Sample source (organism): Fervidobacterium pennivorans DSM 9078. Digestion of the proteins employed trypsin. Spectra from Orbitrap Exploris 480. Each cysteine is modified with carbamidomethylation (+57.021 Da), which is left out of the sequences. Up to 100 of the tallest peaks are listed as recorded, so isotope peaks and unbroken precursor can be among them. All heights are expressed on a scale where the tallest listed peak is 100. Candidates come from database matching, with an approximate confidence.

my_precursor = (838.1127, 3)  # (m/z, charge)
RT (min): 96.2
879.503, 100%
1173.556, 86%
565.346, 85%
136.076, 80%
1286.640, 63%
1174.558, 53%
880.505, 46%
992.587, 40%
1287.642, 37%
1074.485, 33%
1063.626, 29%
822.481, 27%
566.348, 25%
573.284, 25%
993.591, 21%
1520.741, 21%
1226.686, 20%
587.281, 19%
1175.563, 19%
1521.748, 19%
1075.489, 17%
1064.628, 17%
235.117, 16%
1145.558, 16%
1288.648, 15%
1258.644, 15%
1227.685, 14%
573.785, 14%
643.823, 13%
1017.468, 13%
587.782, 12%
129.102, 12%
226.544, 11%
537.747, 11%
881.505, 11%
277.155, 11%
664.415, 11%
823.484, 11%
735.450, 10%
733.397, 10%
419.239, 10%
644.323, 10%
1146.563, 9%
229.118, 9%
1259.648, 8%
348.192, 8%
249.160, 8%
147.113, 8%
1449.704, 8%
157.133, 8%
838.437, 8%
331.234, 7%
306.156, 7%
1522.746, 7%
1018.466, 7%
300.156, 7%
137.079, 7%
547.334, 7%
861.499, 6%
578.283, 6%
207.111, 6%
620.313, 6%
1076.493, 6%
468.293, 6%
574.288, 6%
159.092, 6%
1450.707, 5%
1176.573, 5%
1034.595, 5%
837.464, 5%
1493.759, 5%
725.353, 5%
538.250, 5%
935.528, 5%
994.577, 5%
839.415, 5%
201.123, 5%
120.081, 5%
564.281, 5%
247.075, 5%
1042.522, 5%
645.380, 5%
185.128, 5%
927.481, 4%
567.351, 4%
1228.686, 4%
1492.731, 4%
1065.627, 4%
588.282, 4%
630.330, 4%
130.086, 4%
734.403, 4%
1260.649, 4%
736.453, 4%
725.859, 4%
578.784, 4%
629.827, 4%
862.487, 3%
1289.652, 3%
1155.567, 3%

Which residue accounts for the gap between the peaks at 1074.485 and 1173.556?
The gap comes to 99.071. The residue that fits is valine (V), residue mass 99.068.

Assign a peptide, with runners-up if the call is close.
1) MDILRDGTDGVIYAIGSAVPHALK: 0.99

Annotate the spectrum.
879.503 -> y9+, 1173.556 -> b11+, 565.346 -> y5+, 136.076 -> imm. Y, 1286.640 -> b12+, 1174.558 -> b11+ M+1, 880.505 -> y9+ M+1, 992.587 -> y10+, 1287.642 -> b12+ M+1, 1074.485 -> b10+, 1063.626 -> y11+, 822.481 -> y8+, 566.348 -> y5+ M+1, 993.591 -> y10+ M+1, 1520.741 -> b14+, 1226.686 -> y12+, 587.281 -> b11++, 1175.563 -> b11+ M+2, 1521.748 -> b14+ M+1, 1075.489 -> b10+ M+1, 1064.628 -> y11+ M+1, 235.117 -> internal PH, 1145.558 -> a11+, 1288.648 -> b12+ M+2, 1258.644 -> a12+, 1227.685 -> y12+ M+1, 643.823 -> b12++, 1017.468 -> b9+, 587.782 -> b11++ M+1, 129.102 -> y1-H2O+, 537.747 -> b10++, 881.505 -> y9+ M+2, 277.155 -> internal IY, 664.415 -> y6+, 823.484 -> y8+ M+1, 735.450 -> y7+, 419.239 -> internal PHAL, 644.323 -> b12++ M+1, 1146.563 -> a11+ M+1, 229.118 -> internal DI, 1259.648 -> a12+ M+1, 348.192 -> internal IYA, 249.160 -> internal IY-CO, 147.113 -> y1+, 1449.704 -> b13+, 157.133 -> internal AI-CO, 331.234 -> y3+, 306.156 -> internal PHA, 1522.746 -> b14+ M+2, 1018.466 -> b9+ M+1, 137.079 -> imm. Y M+1, 861.499 -> y9-H2O+, 1076.493 -> b10+ M+2, 468.293 -> y4+, 1450.707 -> b13+ M+1, 1176.573 -> b11+ M+3, 725.353 -> b13++, 538.250 -> b10++ M+1, 201.123 -> internal DI-CO, 247.075 -> b2+, 185.128 -> internal AI, 567.351 -> y5+ M+2, 1228.686 -> y12+ M+2, 1065.627 -> y11+ M+2, 588.282 -> b11++ M+2, 130.086 -> y1-NH3+, 1260.649 -> a12+ M+2, 736.453 -> y7+ M+1, 725.859 -> b13++ M+1, 1289.652 -> b12+ M+3